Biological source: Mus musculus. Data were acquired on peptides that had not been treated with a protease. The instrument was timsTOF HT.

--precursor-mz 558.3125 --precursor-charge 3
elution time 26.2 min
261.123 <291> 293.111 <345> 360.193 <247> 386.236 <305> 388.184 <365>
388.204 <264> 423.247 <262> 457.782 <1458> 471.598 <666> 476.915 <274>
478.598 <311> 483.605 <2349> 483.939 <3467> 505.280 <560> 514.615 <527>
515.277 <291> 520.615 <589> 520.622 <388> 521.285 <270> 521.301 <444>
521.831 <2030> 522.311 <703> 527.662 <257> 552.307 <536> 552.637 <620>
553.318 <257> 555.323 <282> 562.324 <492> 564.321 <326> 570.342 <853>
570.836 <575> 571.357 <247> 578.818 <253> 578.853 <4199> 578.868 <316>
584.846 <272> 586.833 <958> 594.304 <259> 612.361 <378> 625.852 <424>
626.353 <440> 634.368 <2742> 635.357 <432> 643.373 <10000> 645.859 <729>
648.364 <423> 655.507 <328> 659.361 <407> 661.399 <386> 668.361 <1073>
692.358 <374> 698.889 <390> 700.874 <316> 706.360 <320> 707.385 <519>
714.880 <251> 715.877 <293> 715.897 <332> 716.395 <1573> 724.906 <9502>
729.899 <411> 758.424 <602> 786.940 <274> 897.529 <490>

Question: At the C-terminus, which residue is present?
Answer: Leucine or isoleucine, i.e. L/I.

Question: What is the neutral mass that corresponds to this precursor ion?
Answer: 1671.916 Da, i.e. (m/z − 1.00728) × 3.

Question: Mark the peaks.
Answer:
661.399  y5
457.782  y7^2+ +PR
521.831  y8^2+ +K
578.853  y9^2+ +N
643.373  y10^2+ +E
724.906  y11^2+ +Y
483.605  y11^3+
521.301  y12^3+ +L
388.184  b3 +(-17.03)-QLY
714.880  b11^2+
897.529  y7-NH3
570.342  y9-NH3^2+
634.368  y10-H2O^2+
715.897  y11-H2O^2+
716.395  y11-NH3^2+
706.360  b11-NH3^2+
360.193  a3
552.307  precursor-H2O^3+
552.637  precursor-NH3^3+
261.123  PY internal
293.111  YE internal
483.939  y11^3+ isotope

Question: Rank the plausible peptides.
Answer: (-17.03)-QLYENKPRRPYIL [0.99]